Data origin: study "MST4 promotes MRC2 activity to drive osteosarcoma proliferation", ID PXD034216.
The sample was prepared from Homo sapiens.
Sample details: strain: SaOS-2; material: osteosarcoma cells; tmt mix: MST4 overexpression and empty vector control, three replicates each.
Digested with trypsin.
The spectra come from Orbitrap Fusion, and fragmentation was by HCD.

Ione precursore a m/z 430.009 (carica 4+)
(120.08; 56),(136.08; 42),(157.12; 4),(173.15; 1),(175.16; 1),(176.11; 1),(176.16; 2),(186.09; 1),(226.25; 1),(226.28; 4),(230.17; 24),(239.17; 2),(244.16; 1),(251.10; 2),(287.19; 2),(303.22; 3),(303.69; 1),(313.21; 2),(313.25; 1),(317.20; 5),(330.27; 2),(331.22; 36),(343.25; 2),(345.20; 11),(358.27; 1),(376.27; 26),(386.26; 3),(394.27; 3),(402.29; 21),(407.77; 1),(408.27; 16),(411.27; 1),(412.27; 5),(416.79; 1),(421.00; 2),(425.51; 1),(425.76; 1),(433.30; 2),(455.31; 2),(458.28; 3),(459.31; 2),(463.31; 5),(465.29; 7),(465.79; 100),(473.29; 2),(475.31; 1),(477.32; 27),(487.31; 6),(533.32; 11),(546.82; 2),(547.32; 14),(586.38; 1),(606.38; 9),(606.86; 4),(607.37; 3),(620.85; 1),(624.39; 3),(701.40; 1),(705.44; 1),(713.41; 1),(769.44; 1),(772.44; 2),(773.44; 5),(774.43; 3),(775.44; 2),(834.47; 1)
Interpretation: (tmt)-DLK(tmt)DYFTK(tmt)
Conf.: 99%
Monoisotopic mass: 1716.0067 Da
Explained intensity: 67%
Cleavages seen: 7 of 7
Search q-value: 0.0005
Neutral mass: 1716.007 Da
Order not fixed by the main ion series: none
Marked peaks:
120.08	imm. F
136.08	imm. Y
230.17	intact tag
239.17	y2²⁺
303.69	y3-H2O²⁺
317.20	a1
345.20	b1
376.27	y1
408.27	b3²⁺
425.51	prec-H2O⁴⁺
425.76	prec-H2O⁴⁺ 13C
458.28	b2
465.79	b4²⁺
473.29	internal-K(tmt)D
477.32	y2
547.32	b5²⁺
586.38	internal-LK(tmt)D
606.38	y3-H2O
620.85	b6²⁺
624.39	y3
769.44	y4-H2O